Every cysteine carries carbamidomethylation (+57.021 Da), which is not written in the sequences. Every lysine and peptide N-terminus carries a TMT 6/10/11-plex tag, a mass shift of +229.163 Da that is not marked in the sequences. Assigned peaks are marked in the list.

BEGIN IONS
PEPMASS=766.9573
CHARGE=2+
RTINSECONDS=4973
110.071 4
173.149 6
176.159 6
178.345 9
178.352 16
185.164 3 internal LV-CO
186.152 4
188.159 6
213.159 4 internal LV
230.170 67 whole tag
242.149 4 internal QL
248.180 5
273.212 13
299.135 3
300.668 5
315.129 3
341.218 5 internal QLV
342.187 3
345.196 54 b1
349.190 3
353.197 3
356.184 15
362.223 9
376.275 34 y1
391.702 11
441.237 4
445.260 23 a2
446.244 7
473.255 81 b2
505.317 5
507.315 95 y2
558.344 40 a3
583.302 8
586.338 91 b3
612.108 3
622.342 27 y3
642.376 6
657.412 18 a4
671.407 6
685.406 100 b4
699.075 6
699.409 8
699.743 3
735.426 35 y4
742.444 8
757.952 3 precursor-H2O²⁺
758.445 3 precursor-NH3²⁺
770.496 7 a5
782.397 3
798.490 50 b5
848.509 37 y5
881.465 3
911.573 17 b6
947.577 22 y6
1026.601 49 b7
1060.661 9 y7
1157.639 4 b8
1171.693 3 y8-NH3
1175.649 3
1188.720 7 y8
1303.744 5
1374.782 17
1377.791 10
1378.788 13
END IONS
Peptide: DQLVILDMK (99%)
Molecular formula: C63[13C]8H123N13[15N]2O19S; Share of listed intensity explained: 79%; Bonds covered: 8 of 8; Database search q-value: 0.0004

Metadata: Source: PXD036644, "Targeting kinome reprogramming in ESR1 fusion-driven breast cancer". The study's record names Homo sapiens and Mus musculus. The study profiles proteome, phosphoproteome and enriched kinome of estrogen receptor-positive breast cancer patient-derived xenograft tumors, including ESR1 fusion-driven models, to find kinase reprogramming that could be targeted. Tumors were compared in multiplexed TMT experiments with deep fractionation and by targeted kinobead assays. Recorded for this sample: material: patient-derived xenograft tumor; clinical group: ER-positive breast cancer; fraction: 05. Cleaved with trypsin. Tandem mass spectra were obtained on LTQ Orbitrap by means of HCD fragmentation.